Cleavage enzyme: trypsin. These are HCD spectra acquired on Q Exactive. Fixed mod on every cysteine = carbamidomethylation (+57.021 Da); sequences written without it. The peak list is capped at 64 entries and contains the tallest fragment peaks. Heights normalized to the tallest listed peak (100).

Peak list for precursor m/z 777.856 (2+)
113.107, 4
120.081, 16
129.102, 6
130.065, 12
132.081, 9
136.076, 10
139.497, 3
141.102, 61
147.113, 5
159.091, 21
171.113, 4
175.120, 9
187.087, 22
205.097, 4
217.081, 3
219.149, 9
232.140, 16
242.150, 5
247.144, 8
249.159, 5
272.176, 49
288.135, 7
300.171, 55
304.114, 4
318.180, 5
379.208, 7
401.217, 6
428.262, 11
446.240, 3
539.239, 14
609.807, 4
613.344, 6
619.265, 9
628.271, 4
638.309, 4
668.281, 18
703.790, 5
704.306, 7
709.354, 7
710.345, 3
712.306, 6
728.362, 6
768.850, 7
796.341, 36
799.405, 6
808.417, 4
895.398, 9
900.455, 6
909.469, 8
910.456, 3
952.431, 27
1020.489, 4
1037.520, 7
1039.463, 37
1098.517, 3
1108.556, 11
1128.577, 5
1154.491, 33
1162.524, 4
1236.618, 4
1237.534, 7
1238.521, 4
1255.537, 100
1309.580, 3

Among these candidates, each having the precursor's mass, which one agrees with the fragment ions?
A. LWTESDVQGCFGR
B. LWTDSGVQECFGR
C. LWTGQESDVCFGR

B, which is LWTDSGVQECFGR.

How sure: secure, 99%
Labelled peaks: 120.081 [imm F], 159.091 [imm W], 175.120 [y1], 217.081 [internal TD], 232.140 [y2], 272.176 [a2], 288.135 [internal WT], 300.171 [b2], 304.114 [internal TDS], 379.208 [y3], 401.217 [b3], 539.239 [y4], 619.265 [y11-H2O^2], 628.271 [y11^2], 668.281 [y5], 712.306 [y12-H2O^2], 768.850 [precursor-H2O^2], 796.341 [y6], 952.431 [y8], 1039.463 [y9], 1154.491 [y10], 1237.534 [y11-H2O], 1238.521 [y11-NH3], 1255.537 [y11]
Likely interfering peptide: FGIQAQTVATNFEK (2+, m/z 777.40): 147.113 [y1], 205.097 [b2], 318.180 [b3], 446.240 [b4], 638.309 [y5], 709.354 [y6], 808.417 [y7], 909.469 [y8], 1037.520 [y9], 1108.556 [y10], 1236.618 [y11]